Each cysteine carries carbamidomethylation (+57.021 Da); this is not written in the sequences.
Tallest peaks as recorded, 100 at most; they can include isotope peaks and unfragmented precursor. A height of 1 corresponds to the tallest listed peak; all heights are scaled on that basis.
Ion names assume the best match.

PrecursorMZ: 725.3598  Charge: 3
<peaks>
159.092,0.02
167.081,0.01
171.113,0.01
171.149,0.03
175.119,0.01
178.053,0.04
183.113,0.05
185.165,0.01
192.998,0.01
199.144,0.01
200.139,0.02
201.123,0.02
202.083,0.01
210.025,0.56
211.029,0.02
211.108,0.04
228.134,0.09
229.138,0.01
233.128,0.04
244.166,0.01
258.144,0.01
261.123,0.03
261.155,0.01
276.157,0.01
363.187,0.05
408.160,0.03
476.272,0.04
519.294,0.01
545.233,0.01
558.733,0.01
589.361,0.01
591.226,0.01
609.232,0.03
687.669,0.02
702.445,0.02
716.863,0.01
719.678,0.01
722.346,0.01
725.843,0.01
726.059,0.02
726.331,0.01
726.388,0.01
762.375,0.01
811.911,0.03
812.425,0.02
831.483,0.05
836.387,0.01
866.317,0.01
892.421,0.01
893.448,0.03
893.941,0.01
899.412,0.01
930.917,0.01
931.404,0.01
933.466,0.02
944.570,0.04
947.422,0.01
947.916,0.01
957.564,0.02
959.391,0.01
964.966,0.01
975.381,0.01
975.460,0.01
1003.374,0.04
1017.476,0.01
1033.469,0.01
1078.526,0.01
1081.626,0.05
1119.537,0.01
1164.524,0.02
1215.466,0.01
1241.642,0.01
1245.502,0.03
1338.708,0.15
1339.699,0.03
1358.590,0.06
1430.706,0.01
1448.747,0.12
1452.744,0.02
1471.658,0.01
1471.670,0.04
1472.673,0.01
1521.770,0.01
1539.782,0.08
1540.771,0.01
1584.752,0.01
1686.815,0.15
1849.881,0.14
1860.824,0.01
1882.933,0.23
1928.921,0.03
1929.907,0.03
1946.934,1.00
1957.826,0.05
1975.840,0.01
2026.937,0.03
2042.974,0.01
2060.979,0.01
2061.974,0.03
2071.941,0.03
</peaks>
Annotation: 1946.934 y16 | 1882.933 y16-CH4SO | 1686.815 y14 | 1338.708 y11 | 1849.881 y15 | 228.134 b2 | 1539.782 y13 | 363.187 y3 | 1081.626 y9 | 831.483 y7 | 183.113 int LS-H2O | 233.128 int PY-CO | 211.108 b2-NH3 | 476.272 y4 | 944.570 y8 | 261.123 int PY | 408.160 int PYM(ox) | 609.232 int PYM(ox)SN | 1928.921 y16-H2O | 1452.744 y12 | 200.139 a2 | 201.123 int LS | 702.445 y6 | 687.669 y17³⁺ | 589.361 y5 | 1521.770 y13-H2O | 2060.979 y17 | 276.157 y2 | 229.138 b2 13C | 964.966 y16-H2O²⁺ | 202.083 int SN | 258.144 y2-H2O | 719.678 precursor-NH3³⁺ | 2042.974 y17-H2O
First choice: INPYM(ox)SNPCHIELILSEK
Confidence: 0.99
Formula: C95H152N24O30S2; Explained intensity: 60%; Neutral mass: 2173.058 Da

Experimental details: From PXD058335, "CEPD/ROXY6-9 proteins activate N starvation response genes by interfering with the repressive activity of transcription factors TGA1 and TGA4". The biological material was derived from Arabidopsis thaliana. Recorded for this sample: strain: Col-0; material: root; treatment: biotin 150 µM, 1 h; extract: streptavidin pull-down of biotinylated proteins. Proteins were proteolysed with trypsin. Mass spectrometer: Q Exactive HF. The software merged each recognised isotope cluster into one peak at charge 1.